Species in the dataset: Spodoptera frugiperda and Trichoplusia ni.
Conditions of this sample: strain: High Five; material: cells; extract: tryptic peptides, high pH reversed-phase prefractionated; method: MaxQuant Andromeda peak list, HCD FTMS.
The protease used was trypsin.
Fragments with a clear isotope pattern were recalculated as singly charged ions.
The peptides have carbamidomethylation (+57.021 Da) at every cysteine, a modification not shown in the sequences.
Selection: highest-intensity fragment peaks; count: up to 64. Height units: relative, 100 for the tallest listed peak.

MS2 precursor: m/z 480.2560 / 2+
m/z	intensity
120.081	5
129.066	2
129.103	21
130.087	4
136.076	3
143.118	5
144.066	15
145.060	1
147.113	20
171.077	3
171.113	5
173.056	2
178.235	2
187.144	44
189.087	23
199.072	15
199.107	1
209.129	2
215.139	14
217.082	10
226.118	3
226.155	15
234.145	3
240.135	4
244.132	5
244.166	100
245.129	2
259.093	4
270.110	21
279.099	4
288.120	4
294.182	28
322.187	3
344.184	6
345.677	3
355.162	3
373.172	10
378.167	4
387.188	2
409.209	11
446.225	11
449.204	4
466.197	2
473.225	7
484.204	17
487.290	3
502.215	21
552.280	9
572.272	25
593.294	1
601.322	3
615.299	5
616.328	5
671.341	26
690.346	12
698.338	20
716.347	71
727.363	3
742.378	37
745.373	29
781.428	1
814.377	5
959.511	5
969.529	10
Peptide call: TLEEKDPK, secure
Modifications: none; Elemental formula: C41H70N10O16; Theoretical neutral mass: 958.4971 Da; Explained intensity: 53%; Cleavages seen: 6 of 7; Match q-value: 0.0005; Neutral mass: 958.497 Da; Specificity: one end was not made by the enzyme; Order taken from the database: T1-L2
Annotation: 129.10 is y1-H2O; 130.09 is y1-NH3; 147.11 is y1; 187.14 is a2; 215.14 is b2; 226.16 is y2-H2O; 244.17 is y2; 259.09 is EE internal; 344.18 is b3; 355.16 is EKD-H2O internal; 373.17 is EKD internal; 387.19 is EEK internal; 473.23 is b4; 487.29 is y4; 502.22 is EEKD internal; 601.32 is b5; 616.33 is y5; 698.34 is b6-H2O; 716.35 is b6; 727.36 is y6-H2O; 745.37 is y6; 959.51 is precursor